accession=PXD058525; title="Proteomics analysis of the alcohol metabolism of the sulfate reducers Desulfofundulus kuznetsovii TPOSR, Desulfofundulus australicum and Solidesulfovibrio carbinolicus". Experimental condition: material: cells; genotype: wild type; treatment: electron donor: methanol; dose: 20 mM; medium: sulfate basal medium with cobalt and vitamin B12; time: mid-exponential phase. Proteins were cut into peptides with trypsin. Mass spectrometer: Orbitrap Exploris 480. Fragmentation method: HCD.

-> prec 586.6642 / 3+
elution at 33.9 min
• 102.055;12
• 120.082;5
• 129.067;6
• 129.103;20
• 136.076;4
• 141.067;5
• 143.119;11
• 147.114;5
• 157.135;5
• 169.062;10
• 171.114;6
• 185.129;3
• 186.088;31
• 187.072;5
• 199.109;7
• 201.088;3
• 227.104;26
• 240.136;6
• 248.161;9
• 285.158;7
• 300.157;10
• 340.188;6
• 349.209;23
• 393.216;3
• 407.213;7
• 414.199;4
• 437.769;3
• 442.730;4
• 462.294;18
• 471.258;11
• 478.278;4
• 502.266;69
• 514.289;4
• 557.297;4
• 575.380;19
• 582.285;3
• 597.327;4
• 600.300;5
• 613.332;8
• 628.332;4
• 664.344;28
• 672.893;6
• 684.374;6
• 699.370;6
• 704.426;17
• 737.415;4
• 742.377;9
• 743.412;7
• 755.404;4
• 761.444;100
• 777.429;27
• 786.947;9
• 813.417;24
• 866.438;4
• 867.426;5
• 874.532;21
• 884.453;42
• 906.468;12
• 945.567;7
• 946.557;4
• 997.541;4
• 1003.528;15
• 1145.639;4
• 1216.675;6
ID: GQVEKAEAALGEIITTK [almost certain, 99%]
PTMs: none; Theoretical neutral mass: 1756.9571 Da; Share of listed intensity explained: 61%; Bond coverage: 15 of 16; From protein: Ancillary SecYEG translocon subunit/Cell division coordinator CpoB TPR domain-containing protein (C3Y92_12335, A0A4P6HLB0); Protein positions: 54-70; Precursor neutral mass: 1756.971 Da
Assignments:
147.11	y1
248.16	y2
349.21	y3
462.29	y4
575.38	y5
704.43	y6
761.44	y7
874.53	y8
437.77	y8^2
945.57	y9
1145.64	y11
1216.68	y12
672.89	y13^2
737.42	y14^2
786.95	y15^2
186.09	b2
285.16	b3
414.20	b4
613.33	b6
742.38	b7
813.42	b8
407.21	b8^2
884.45	b9
442.73	b9^2
997.54	b10
129.10	y1-H2O
169.06	b2-NH3
866.44	b9-H2O
867.43	b9-NH3
157.14	int. AL-CO
185.13	int. AL
187.07	int. GE
201.09	int. AE
300.16	int. LGE
102.06	Imm-E
Probably co-isolated: GIPEIGEFVGR, 2+, precursor 587.32. Ions: b2 171.11, y4 478.28, y6 664.34, y7 777.43, y8 906.47, y9 1003.53